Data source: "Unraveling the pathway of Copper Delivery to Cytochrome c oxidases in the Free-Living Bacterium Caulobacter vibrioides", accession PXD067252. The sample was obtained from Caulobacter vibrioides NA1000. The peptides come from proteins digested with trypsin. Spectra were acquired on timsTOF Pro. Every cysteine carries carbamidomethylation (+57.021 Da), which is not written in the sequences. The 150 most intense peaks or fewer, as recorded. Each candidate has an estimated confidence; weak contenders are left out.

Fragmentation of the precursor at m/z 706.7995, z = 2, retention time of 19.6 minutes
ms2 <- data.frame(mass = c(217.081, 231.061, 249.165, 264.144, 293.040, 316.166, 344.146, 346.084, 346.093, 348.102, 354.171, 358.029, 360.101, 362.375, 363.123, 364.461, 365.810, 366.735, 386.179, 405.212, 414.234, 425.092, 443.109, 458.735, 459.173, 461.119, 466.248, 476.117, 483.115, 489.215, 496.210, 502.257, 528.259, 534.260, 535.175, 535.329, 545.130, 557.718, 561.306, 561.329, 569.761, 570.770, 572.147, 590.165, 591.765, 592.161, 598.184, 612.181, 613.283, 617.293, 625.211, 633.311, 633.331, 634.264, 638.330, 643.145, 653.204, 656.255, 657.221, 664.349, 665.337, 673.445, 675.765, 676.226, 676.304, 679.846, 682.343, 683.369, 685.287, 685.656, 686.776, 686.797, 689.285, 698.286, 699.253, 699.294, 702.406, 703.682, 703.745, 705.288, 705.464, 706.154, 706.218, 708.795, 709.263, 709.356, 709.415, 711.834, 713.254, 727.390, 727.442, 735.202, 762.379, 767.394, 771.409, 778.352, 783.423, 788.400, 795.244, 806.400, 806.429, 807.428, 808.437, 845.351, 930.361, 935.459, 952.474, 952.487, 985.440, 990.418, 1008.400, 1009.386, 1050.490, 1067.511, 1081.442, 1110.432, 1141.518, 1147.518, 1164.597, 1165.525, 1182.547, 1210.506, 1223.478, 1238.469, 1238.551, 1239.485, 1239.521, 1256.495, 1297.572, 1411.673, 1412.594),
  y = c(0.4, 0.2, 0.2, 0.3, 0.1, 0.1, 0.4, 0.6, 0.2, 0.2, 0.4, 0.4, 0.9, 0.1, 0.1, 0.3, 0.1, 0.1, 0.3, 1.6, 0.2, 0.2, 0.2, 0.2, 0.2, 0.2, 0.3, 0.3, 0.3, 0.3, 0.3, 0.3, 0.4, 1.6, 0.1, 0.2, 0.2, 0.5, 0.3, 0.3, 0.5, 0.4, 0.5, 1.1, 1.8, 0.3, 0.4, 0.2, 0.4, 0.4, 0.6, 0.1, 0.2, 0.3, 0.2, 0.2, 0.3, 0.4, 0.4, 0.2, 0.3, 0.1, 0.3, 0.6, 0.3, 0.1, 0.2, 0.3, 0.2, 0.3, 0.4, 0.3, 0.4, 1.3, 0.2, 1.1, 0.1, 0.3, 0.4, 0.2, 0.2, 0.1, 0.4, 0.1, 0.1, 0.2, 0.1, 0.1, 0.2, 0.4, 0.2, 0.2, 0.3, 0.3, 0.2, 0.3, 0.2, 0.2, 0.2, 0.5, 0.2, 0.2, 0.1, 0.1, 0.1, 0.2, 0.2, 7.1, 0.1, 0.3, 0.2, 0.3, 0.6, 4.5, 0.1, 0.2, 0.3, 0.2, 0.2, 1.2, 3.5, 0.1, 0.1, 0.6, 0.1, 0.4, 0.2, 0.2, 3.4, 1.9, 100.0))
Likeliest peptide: DDDDEVYRTER (99%)
Modified residues: none
Chemical formula: C56H85N17O26
Calculated mass: 1411.5852 Da
Precursor error: -0.5 ppm
Matched intensity: 81%
Backbone bonds with an ion: 8 of 10
Protein: Protein translocase subunit SecA (secA, B8H392)
Position in protein: 412-422
Protein's organism: Caulobacter vibrioides
Measured neutral mass: 1411.584 Da
Peptide ends: one end was not made by the enzyme
Stretches of unproven order: V6-Y7, T9-E10
Fragment ions:
1412.594,p
952.487,y7
1067.511,y8
1182.547,y9
1297.572,y10
591.765,y9^2+
405.212,y3
534.260,y8^2+
698.286,p-NH3^2+
1165.525,y9-NH3
590.165,b5
1238.469,b10
1050.490,y8-NH3
572.147,b5-H2O
344.146,internal-DEV
561.306,y4
346.093,b3
1008.400,b8
443.109,b4-H2O
806.429,y6-NH3
231.061,b2
459.173,internal-DDEV
461.119,b4
807.428,y6-NH3 13C
935.459,y7-NH3
808.437,y6-NH3 13C2